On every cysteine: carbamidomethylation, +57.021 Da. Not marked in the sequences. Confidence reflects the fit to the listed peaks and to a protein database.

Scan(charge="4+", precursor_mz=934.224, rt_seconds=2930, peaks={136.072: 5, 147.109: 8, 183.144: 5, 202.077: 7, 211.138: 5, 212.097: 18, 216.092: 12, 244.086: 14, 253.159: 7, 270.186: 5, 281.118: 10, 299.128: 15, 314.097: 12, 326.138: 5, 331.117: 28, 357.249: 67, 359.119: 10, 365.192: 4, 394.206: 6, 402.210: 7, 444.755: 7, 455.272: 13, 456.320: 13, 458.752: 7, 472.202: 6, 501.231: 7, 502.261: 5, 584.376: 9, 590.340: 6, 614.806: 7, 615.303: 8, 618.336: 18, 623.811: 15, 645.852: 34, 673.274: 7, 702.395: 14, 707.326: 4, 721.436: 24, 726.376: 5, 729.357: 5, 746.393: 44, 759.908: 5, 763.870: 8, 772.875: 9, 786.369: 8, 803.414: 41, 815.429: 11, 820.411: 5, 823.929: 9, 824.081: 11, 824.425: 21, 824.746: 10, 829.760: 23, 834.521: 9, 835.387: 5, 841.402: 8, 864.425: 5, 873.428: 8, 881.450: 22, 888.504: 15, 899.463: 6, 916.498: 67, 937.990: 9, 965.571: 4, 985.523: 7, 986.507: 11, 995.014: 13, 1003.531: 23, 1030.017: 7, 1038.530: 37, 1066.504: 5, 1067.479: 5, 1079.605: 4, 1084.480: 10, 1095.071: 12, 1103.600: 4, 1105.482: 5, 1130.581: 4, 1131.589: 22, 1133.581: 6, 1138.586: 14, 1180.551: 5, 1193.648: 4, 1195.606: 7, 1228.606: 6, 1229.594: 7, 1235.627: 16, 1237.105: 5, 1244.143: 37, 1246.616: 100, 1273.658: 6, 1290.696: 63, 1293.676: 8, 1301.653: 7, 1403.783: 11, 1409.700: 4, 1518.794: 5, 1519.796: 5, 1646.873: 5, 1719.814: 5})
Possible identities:
- LRGQYQGLSQDPNSLSNLDQDLPNNMIHQVPIK picked at isotope +1 | strong
Modifications: none | Molecular formula: C160H258N48O53S | Monoisotopic mass: 3731.8690 Da | Cleavages seen: 26 of 32 | Source protein: UDP-glucose:glycoprotein glucosyltransferase 1 (UGGT1, Q9NYU2) | Location: 1434-1466 | Taxon: Homo sapiens | Precursor neutral mass: 3732.867 Da (M+1 peak) | Stretches of unproven order: L1-Q4, N25-M26, P31-K33
Peak annotations: y3 357.25; y4 456.32; y5 584.38; y6 721.44; y7 834.52; y9 1079.61; y10 1193.65; y11 1290.70; y11 2+ 645.85; y12 1403.78; y12 2+ 702.40; y13 1518.79; y13 2+ 759.91; y14 1646.87; y14 2+ 823.93; y15 2+ 881.45; y16 2+ 937.99; y17 2+ 995.01; y18 2+ 1038.53; y19 2+ 1095.07; y20 2+ 1138.59; y21 2+ 1195.61; y22 2+ 1244.14; y22 3+ 829.76; y23 2+ 1301.65; b4 455.27; b5 618.34; b6 746.39; b7 803.41; b7 2+ 402.21; b8 916.50; b8 2+ 458.75; b9 1003.53; b10 1131.59; b11 1246.62; b11 2+ 623.81; b13 2+ 729.36; b14 2+ 772.88; y14-NH3 2+ 815.43; y18-NH3 2+ 1030.02; y22-NH3 2+ 1235.63; b9-H2O 985.52; b11-H2O 1228.61; b11-NH3 1229.59; b11-H2O 2+ 614.81; b11-NH3 2+ 615.30; b14-H2O 2+ 763.87; b15-H2O 2+ 820.41; b16-NH3 2+ 864.43; a5 590.34; a8 888.50; a10 1103.60; internal DQD 359.12; internal HQV 365.19; internal LDQD 472.20; internal PNNMIH 707.33; y14 2+ M+1 824.43; y13 M+1 1519.80

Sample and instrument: Origin (species): Homo sapiens. The protease used was trypsin. Precursor fragmentation: HCD.